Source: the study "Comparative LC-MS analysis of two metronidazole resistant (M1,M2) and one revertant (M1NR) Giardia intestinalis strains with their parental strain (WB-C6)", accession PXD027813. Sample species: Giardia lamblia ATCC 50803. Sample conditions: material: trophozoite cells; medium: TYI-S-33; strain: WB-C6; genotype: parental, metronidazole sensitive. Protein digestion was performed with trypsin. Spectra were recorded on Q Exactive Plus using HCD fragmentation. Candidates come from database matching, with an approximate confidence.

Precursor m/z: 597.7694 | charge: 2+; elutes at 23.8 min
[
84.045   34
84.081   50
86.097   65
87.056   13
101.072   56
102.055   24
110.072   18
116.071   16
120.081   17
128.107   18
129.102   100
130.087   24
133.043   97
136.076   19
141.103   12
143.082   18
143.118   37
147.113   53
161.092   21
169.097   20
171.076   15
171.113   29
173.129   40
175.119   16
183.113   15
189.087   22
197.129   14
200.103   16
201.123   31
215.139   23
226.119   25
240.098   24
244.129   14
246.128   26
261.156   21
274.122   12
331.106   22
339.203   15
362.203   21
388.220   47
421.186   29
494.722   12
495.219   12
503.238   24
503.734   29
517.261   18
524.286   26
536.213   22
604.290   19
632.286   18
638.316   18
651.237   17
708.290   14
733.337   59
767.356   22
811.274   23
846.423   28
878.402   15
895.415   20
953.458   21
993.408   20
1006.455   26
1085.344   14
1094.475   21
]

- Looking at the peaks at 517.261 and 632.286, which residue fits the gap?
  Gap: 115.025 | Match: aspartate (D) | Residue mass: 115.027

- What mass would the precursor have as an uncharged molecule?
  First m/z − 1.00728, then × 2: 1193.524 Da.

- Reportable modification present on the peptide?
  Yes, the peptide is modified: carbamidomethylation on C3.

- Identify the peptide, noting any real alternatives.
  STC(cam)LTDEPSGK (confidence 0.99)

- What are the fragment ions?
  84.045 imm(E-18)
84.081 imm(K-17)
86.097 imm(L/I)
102.055 imm(E)
129.102 y1-18
130.087 y1-17
133.043 imm(C(cam))
147.113 y1
161.092 a2
171.076 b2-18
189.087 b2
331.106 b3-18
388.220 y4
494.722 y9-18(2+)
495.219 y9-17(2+)
503.734 y9(2+)
517.261 y5
632.286 y6
733.337 y7
846.423 y8
1006.455 y9